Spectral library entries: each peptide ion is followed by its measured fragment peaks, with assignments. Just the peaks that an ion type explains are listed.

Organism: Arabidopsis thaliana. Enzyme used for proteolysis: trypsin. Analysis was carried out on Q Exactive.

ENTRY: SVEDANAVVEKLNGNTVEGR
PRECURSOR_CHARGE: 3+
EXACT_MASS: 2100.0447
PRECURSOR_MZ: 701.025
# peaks
544.30 [14] y10(2+)
561.31 [8] y5
608.82 [14] y11(2+)
658.35 [34] y12(2+)
669.28 [6] b7-H2O
675.34 [4] y6
707.89 [28] y13(2+)
732.37 [27] y7
743.40 [17] y14(2+)
791.92 [7] y15-NH3(2+)
800.43 [25] y15(2+)
829.38 [6] y8-NH3
835.95 [33] y16(2+)
846.40 [67] y8
884.95 [9] y17-NH3(2+)
893.46 [44] y17(2+)
942.46 [4] y9-NH3
948.97 [38] y18-H2O(2+)
957.98 [51] y18(2+)
958.49 [91] y18(2+) isotope
1087.59 [42] y10
1216.63 [79] y11
1315.70 [100] y12
1414.77 [25] y13
Assignment confidence: 99%

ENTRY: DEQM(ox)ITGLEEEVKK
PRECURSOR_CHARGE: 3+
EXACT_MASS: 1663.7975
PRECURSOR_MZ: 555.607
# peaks
437.75 [22] y7(2+)
466.26 [25] y8(2+)
503.32 [13] y4
516.79 [48] y9(2+)
520.17 [19] b4
534.27 [15] precursor-CH4SO(3+)
614.34 [14] y5-H2O
632.37 [53] y5
646.85 [19] y11(2+)
701.87 [100] y12-H2O(2+)
743.40 [33] y6-H2O
761.41 [88] y6
931.51 [92] y8
1032.56 [79] y9
1145.65 [47] y10
Assignment confidence: 99%

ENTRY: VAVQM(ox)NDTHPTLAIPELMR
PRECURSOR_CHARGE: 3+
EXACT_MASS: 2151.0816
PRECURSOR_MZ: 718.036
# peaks
419.24 [4] y3
570.83 [4] y10(2+)
628.31 [4] y5-NH3
645.34 [38] y5
758.43 [8] y6
804.42 [9] y14(2+)
829.47 [13] y7
845.94 [12] y15-CH4SO(2+)
877.94 [28] y15(2+)
933.45 [28] y16-NH3(2+)
941.97 [20] y16(2+)
959.49 [8] y17-CH4SO(2+)
991.50 [10] y17(2+)
1043.59 [11] y9
1140.65 [100] y10
1277.71 [6] y11
Assignment confidence: 99%

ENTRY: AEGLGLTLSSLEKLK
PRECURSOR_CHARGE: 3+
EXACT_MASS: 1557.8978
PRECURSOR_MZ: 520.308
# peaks
509.82 [12] y9(2+)
517.34 [9] y4
585.86 [12] y11-H2O(2+)
594.86 [24] y11(2+)
630.42 [8] y5
679.92 [25] y13(2+)
717.45 [31] y6
804.49 [100] y7
917.57 [53] y8
1018.62 [92] y9
1188.72 [30] y11
Assignment confidence: 99%